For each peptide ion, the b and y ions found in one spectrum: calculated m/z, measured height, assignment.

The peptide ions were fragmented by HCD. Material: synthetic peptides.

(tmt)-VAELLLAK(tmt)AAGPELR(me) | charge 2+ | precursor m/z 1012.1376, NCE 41
189.135|52 <y1>
302.219|39 <y2>
329.239|56 <b1>
400.276|38 <b2>
528.314|18 <y4>
529.318|100 <b3>
585.336|17 <y5>
642.402|62 <b4>
648.936|9 <b8 2+>
656.373|14 <y6>
684.455|13 <b9 2+>
755.486|52 <b5>
848.022|9 <y14 2+>
868.570|28 <b6>
939.608|28 <b7>
1155.705|18 <y9>
1268.789|14 <y10>
1381.873|17 <y11>
1695.037|20 <y14>

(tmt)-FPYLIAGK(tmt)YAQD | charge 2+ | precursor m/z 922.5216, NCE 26
377.239|64 <b1>
637.355|5 <b3>
674.923|13 <b8 2+>
734.406|18 <y11 2+>
750.439|18 <b4>
756.455|17 <b9 2+>
791.974|22 <b10 2+>
856.003|45 <b11 2+>
863.523|18 <b5>
910.483|22 <y6>
934.560|14 <b6>
981.520|31 <y7>
991.581|3 <b7>
1094.604|20 <y8>
1207.688|8 <y9>
1370.752|5 <y10>
1467.804|100 <y11>

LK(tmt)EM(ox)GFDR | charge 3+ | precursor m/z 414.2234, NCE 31
175.119|42 <y1>
219.111|1 <y3 2+>
236.178|3 <b2 2+>
290.146|17 <y2>
300.700|5 <b3 2+>
321.139|5 <y5 2+>
374.217|2 <b4 2+>
385.661|2 <y6 2+>
437.214|13 <y3>
471.349|59 <b2>
494.236|100 <y4>
533.776|2 <b7 2+>
564.289|25 <y7 2+>
600.392|20 <b3>
641.271|12 <y5>
770.314|6 <y6>

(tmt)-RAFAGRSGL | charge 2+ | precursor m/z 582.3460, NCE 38
132.102|21 <y1>
189.123|26 <y2>
276.155|15 <y3>
338.211|4 <b4 2+>
366.721|6 <b5 2+>
386.271|79 <b1>
432.257|4 <y4>
444.772|100 <b6 2+>
457.308|8 <b2>
488.288|13 <b7 2+>
489.278|14 <y5>
516.799|76 <b8 2+>
604.377|5 <b3>
675.414|6 <b4>
707.383|28 <y7>
732.435|17 <b5>
778.421|99 <y8>

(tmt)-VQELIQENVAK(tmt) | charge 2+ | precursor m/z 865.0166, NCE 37
329.239|69 <b1>
376.276|68 <y1>
447.313|64 <y2>
457.297|45 <b2>
546.381|21 <y3>
586.340|100 <b3>
660.424|35 <y4>
699.424|95 <b4>
789.467|28 <y5>
812.508|60 <b5>
917.525|41 <y6>
940.567|31 <b6>
1030.609|26 <y7>
1069.609|25 <b7>
1143.693|16 <y8>
1183.652|28 <b8>
1272.736|12 <y9>
1282.720|16 <b9>
1353.758|9 <b10>
1400.795|14 <y10>

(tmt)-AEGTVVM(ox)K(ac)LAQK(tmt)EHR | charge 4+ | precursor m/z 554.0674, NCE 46
175.119|33 <y1>
301.207|18 <b1>
312.178|31 <y2>
399.743|3 <y4 2+>
430.250|23 <b2>
441.220|4 <y3>
463.772|5 <y5 2+>
487.271|37 <b3>
499.291|25 <y6 2+>
552.302|2 <b8 2+>
555.833|24 <y7 2+>
588.319|100 <b4>
640.885|17 <y8 2+>
644.363|1 <b10 2+>
687.387|48 <b5>
714.403|1 <y9 2+>
786.456|10 <b6>
798.478|2 <y4>
926.537|2 <y5>
997.574|5 <y6>
1110.658|3 <y7>

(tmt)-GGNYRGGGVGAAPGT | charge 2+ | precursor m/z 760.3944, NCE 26
274.140|61 <y3>
287.192|1 <b1>
345.177|10 <y4>
458.256|2 <b3>
524.280|3 <b9 2+>
552.791|2 <b10 2+>
588.310|13 <b11 2+>
623.828|100 <b12 2+>
672.354|9 <b13 2+>
700.865|14 <b14 2+>
777.421|2 <b5>
1047.553|1 <b9>
1175.612|2 <b11>
1246.649|7 <b12>

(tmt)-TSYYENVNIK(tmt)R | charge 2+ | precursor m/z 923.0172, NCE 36
175.119|100 <y1>
331.218|67 <b1>
418.250|55 <b2>
486.811|17 <y6 2+>
532.377|11 <y2>
581.313|39 <b3>
645.461|18 <y3>
744.377|31 <b4>
757.912|11 <y10 2+>
759.504|14 <y4>
835.961|33 <b10 2+>
873.419|42 <b5>
972.615|47 <y6>
987.462|33 <b6>
1086.531|24 <b7>
1101.658|30 <y7>
1200.573|38 <b8>
1313.657|14 <b9>
1427.784|27 <y9>
1514.816|54 <y10>